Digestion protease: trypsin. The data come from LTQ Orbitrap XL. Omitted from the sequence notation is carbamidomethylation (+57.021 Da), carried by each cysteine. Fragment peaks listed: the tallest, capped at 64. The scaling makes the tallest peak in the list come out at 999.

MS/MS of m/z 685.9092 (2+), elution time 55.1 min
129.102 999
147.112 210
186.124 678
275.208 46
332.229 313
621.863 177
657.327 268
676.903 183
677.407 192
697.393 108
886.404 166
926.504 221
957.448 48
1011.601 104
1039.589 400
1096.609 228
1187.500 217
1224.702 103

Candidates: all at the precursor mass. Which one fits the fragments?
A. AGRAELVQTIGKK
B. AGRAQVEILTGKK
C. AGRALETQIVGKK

Best fit: A
Matches among the b and y ions: 8 for A, 6 for B and 6 for C.

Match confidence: 90%
Matched peaks:
* 129.102 = y1-H2O
* 147.112 = y1
* 186.124 = int GK
* 275.208 = y2
* 332.229 = y3
* 676.903 = prec-H2O++
* 677.407 = prec-H2O++ isotope
* 697.393 = b7
* 926.504 = b9
* 1039.589 = b10
* 1096.609 = b11
* 1224.702 = b12